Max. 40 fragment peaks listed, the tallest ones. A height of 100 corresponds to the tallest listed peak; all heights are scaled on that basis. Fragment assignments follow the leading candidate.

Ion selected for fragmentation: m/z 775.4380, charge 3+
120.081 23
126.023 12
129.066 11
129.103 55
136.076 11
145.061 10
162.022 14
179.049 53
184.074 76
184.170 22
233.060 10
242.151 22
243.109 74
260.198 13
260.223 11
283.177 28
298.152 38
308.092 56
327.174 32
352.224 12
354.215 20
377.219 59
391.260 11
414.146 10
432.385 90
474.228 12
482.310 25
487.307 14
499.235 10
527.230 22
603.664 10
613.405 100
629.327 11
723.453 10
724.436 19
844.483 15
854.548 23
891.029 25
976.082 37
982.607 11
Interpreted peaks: y2 +KL at 260.198, y6 at 613.405, y8 +LQ at 854.548, y9 +Q at 982.607, y16^2+ at 891.029, y18^2+ +GL at 976.082, b2 +AG at 129.066, b3 +N at 243.109, y7-17 at 724.436, b5-17 at 414.146, b6-17 at 527.230, int GLA at 242.151, int PGK at 283.177, int PGKA at 354.215, int PGKAK at 482.310
First choice: AGNMGLAMKLQNLQLQPGKAKL, 0.90
Cleavages seen: 8 of 21
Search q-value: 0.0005
Source protein: Sterol carrier protein 2 (Scp2, P32020)
Species: Mus musculus
Observed mass: 2323.292 Da
Order not fixed by the main ion series: A1-G2, G5-L6, A7-L13, L15-Q16, P17-A20, K21-L22

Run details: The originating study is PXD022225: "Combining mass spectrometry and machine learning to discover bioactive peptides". Source species: Mus musculus. Peptides analyzed as is, no protease digest. How were the ions fragmented? By HCD.